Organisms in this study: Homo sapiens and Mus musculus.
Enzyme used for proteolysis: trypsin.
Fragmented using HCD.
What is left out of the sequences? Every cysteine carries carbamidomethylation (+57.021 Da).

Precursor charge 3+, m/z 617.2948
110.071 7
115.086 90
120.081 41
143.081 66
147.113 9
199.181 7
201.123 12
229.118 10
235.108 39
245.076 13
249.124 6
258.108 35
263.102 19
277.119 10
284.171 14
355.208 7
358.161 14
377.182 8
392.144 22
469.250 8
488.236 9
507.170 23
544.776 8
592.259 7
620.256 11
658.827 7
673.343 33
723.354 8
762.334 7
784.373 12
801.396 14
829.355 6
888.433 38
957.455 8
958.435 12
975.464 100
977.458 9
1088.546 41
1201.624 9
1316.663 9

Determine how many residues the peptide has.
Residue count: 17.

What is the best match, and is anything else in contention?
AADFEDLLSSQGFNAHK (99%)

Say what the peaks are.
{"y1": 147.113, "y2": 284.171, "y3": 355.208, "y4": 469.250, "y6": 673.343, "y7": 801.396, "y8": 888.433, "y9": 975.464, "y9^2": 488.236, "y10": 1088.546, "y10^2": 544.776, "y11": 1201.624, "y12": 1316.663, "y12^2": 658.827, "y13^2": 723.354, "b2": 143.081, "b3": 258.108, "b7": 762.334, "y7-NH3": 784.373, "y9-H2O": 957.455, "y9-NH3": 958.435, "a2": 115.086, "internal LS": 201.123, "internal DL": 229.118, "internal DF-CO": 235.108, "internal ED": 245.076, "internal FE-CO": 249.124, "internal DF": 263.102, "internal FE": 277.119, "internal EDL": 358.161, "internal DFE": 392.144, "internal DFED": 507.170, "immonium H": 110.071, "immonium F": 120.081}

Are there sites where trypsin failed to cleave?
None present.